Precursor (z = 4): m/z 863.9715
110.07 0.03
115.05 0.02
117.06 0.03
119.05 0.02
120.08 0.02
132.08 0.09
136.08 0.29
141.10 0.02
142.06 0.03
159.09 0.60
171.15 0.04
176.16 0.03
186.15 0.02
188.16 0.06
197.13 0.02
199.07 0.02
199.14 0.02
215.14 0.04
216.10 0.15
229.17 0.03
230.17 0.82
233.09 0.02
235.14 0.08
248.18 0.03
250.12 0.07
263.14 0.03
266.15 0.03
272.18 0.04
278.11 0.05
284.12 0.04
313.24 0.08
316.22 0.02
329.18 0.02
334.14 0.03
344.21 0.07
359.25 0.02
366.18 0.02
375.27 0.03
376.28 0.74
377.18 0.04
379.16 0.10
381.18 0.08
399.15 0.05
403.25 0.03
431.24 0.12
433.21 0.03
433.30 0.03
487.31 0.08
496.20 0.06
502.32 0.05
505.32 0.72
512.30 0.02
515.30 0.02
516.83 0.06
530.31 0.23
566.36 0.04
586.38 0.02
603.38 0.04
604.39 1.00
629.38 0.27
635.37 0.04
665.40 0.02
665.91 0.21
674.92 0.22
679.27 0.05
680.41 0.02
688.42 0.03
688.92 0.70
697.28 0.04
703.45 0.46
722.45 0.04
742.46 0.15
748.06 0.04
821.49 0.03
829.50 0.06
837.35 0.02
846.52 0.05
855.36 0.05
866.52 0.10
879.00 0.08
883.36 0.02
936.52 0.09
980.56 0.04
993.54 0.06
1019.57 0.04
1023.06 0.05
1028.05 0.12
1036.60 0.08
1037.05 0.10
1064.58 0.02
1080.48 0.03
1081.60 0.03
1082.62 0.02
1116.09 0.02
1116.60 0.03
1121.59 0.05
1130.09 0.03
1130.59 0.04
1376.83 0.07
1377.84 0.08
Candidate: (tmt)-NSVVISW(kyn)K(tmt)PPADDGGSWITNYVVEK(tmt) [highly likely, 90%]
Mods: a TMT 6/10/11-plex tag on the N-terminus, oxidation to kynurenine on W7, a TMT 6/10/11-plex tag on K8 and a TMT 6/10/11-plex tag on K25; Molecular formula: C149[13C]12H249N34[15N]3O46; Error: -0.8 ppm; Share of listed intensity explained: 81%; Source protein: Titin (Ttn, A2ASS6); Organism: Mus musculus; Precursor neutral mass: 3451.857 Da; Stretches of unproven order: P9-A11, I18-T19
Fragment annotation: 136.08 (imm Y); 159.09 (imm W); 171.15 (int VV-28); 197.13 (int IT-18); 199.14 (int VV); 215.14 (int IT); 216.10 (int TN); 230.17 (cleaved tag); 235.14 (int YV-28); 250.12 (int SW(kyn)-28); 263.14 (int YV); 266.15 (int PPA); 278.11 (int SW(kyn)); 284.12 (int PAD); 316.22 (a1); 329.18 (int ITN); 344.21 (b1); 359.25 (y1-17); 376.28 (y1); 377.18 (int NYV); 379.16 (int TNY); 381.18 (int PPAD); 399.15 (int PADD); 403.25 (a2); 431.24 (b2); 487.31 (y2-18); 496.20 (int PPADD); 502.32 (a3); 505.32 (y2); 512.30 (b3-18); 530.31 (b3); 586.38 (y3-18); 604.39 (y3); 629.38 (b4); 635.37 (int SW(kyn)K(tmt)); 688.92 (b8^2+); 703.45 (y4); 742.46 (b5); 821.49 (b11^2+); 829.50 (b6); 866.52 (y5); 879.00 (b12^2+); 936.52 (b13^2+); 980.56 (y6); 993.54 (b15^2+); 1019.57 (b7); 1028.05 (b16-18^2+); 1037.05 (b16^2+); 1064.58 (y7-17); 1130.09 (b17^2+); 1130.59 (b17^2+ isotope); 1376.83 (b8); 1377.84 (b8 isotope)

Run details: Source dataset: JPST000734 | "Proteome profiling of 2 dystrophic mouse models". Origin (species): Mus musculus. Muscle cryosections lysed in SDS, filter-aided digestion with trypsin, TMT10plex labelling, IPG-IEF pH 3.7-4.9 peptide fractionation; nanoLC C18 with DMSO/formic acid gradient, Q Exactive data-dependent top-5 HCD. The digest was prepared with trypsin. The fragmentation method was HCD, and the measurements were made on Q Exactive.